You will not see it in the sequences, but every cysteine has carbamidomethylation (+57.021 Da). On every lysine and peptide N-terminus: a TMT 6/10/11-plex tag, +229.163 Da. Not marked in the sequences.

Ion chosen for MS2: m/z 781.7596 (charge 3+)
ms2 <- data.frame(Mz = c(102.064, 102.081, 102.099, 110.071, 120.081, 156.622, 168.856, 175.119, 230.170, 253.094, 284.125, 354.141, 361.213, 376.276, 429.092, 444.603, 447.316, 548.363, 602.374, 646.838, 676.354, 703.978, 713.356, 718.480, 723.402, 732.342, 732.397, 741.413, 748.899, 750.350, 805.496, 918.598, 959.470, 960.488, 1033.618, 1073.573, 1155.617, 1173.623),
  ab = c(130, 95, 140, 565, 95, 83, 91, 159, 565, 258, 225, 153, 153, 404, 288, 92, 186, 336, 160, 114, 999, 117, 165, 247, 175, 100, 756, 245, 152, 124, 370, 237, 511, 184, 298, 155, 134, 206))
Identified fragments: 376.276 [y_1 +K], 447.316 [y_2 +A], 548.363 [y_3 +T], 718.480 [y_5 +GL], 805.496 [y_6 +S], 918.598 [y_7 +I], 1033.618 [y_8 +D], 361.213 [b_1 +M], 676.354 [b_4 +SLD], 959.470 [b_7 +PAD], 1173.623 [b_9 +LT], 713.356 [b_11(2+) +HD], 741.413 [y_12-H2O(2+)], 1155.617 [b_9-H2O], 646.838 [b_10-H2O(2+)], 253.094 [int. HD], 284.125 [int. DPA], 354.141 [int. THD], 110.071 [imm(H)], 230.170 [cleaved tag]
Rank 1: MSLDPADLTHDISGLTAK
Confidence: 0.99
Chemical formula: C96[13C]8H173N23[15N]2O33S; Calculated monoisotopic mass: 2342.2557 Da; Error: +0.5 ppm; Explained intensity: 67%; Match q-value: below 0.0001; Protein match: Neudesin (Nenf, Q6IUR5); Taxon: Rattus norvegicus; Neutral mass: 2342.257 Da; Order not fixed by the main ion series: S2-D4, P5-D7, L8-T9, G14-L15

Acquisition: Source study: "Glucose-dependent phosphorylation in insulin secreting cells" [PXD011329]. The sample comes from Rattus norvegicus. The sample: strain: INS-1E; material: cell lysate; medium: Krebs-Ringer bicarbonate HEPES buffer; multiplexed conditions: high glucose 16.7 mM and low glucose 2.5 mM at 5, 30 and 60 min. enzyme=trypsin. Instrument for these spectra: LTQ Orbitrap Elite.